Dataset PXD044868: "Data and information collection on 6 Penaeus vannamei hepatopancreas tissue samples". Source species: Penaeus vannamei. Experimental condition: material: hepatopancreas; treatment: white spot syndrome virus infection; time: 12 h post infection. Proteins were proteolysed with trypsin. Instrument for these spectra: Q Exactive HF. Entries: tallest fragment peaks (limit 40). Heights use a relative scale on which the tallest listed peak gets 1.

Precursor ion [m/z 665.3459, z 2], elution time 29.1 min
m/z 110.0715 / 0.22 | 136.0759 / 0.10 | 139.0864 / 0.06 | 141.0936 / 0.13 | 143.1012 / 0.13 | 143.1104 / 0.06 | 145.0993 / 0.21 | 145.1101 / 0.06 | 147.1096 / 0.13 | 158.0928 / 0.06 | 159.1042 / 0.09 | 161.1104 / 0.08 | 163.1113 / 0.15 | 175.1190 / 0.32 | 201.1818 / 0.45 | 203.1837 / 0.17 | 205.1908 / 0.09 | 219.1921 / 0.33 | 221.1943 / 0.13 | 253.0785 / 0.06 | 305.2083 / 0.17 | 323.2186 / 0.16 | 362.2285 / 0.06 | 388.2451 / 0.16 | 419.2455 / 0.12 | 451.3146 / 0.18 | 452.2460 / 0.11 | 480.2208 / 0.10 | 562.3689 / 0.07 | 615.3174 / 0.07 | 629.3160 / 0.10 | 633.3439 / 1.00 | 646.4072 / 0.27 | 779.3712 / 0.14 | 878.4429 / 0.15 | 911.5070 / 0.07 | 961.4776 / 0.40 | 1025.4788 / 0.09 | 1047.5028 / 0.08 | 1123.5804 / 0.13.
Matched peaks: [(158.0928, "y1-NH3+"), (175.1190, "y1+"), (452.2460, "b1+"), (480.2208, "y4+"), (633.3439, "prec-CH4SO++"), (779.3712, "y7+"), (878.4429, "y8+")]
Peptide: (itraq8)-M(ox)VGIESMSR (highly likely, 90%)
Precursor mass error: +2.8 ppm; Bond coverage: 4 of 8; Protein match: Dolichyl-diphosphooligosaccharide-protein glycosyltransferase subunit TMEM258 (C7M84_000874, A0A423TV77); Measured neutral mass: 1328.677 Da; Order not shown by the fragments: G3-E5, S6-S8